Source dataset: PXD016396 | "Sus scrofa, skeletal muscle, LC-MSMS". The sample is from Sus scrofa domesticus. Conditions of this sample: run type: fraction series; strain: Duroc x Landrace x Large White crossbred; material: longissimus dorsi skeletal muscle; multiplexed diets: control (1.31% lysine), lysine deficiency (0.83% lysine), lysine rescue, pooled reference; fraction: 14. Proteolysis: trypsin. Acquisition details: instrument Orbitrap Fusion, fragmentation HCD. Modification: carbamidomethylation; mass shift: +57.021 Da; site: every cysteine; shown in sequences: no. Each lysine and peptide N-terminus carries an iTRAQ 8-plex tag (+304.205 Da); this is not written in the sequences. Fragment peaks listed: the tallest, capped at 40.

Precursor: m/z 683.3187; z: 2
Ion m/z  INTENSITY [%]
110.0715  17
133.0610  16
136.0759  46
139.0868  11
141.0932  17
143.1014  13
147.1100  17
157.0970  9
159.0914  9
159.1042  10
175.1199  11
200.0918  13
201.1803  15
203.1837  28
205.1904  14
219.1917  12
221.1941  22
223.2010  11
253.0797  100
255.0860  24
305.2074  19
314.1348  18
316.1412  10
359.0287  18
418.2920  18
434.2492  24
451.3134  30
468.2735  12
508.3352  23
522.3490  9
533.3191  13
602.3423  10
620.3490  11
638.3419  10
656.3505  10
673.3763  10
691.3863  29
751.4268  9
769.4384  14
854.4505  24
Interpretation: YSTLMDSMN
Reliability: 70%
Not ruled out: none of these (30%)
Precursor neutral mass: 1364.623 Da
Labelled peaks:
133.06 y1+
468.27 b1+
656.35 b3+
769.44 b4+
638.34 b3-H2O+
751.43 b4-H2O+
136.08 Imm-Y